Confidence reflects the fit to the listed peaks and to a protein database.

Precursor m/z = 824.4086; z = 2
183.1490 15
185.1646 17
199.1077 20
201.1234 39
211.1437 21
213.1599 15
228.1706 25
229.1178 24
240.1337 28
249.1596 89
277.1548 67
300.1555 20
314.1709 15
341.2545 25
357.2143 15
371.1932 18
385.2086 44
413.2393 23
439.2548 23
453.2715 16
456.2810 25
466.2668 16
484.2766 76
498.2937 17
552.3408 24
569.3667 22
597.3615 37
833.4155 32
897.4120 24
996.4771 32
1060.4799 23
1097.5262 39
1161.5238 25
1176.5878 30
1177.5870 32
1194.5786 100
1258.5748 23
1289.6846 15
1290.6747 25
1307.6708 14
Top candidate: IYLPTYGM[+15.9949]FEELR - 0.90
Modifications: oxidation on M8; Monoisotopic mass: 1646.8014 Da; Precursor error: +0.7 ppm; Intensity explained: 39%; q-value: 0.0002; Protein: Carbon-nitrogen hydrolase family protein (CT1494, Q8KCC8); Protein's organism: Chlorobaculum tepidum; Precursor neutral mass: 1646.803 Da; Residues whose order the peaks leave open: I1-Y2, G7-R13
Ions assigned:
183.1490 15 ?
185.1646 17 ?
199.1077 20 ?
201.1234 39 ?
211.1437 21 ?
213.1599 15 ?
228.1706 25 ?
229.1178 24 ?
240.1337 28 ?
249.1596 89 a2+
277.1548 67 b2+
300.1555 20 ?
314.1709 15 ?
341.2545 25 ?
357.2143 15 ?
371.1932 18 ?
385.2086 44 ?
413.2393 23 ?
439.2548 23 ?
453.2715 16 ?
456.2810 25 ?
466.2668 16 ?
484.2766 76 ?
498.2937 17 ?
552.3408 24 ?
569.3667 22 ?
597.3615 37 ?
833.4155 32 y7-CH4SO+
897.4120 24 y7+
996.4771 32 y8-CH4SO+
1060.4799 23 y8+
1097.5262 39 y9-CH4SO+
1161.5238 25 y9+
1176.5878 30 ?
1177.5870 32 ?
1194.5786 100 y10-CH4SO+
1258.5748 23 y10+
1289.6846 15 ?
1290.6747 25 ?
1307.6708 14 y11-CH4SO+

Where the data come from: Source species: Chlorobaculum tepidum TLS. Experimental condition: material: whole cell lysate; time: 40 hours post incubation. Digested with trypsin. Fragmentation = HCD.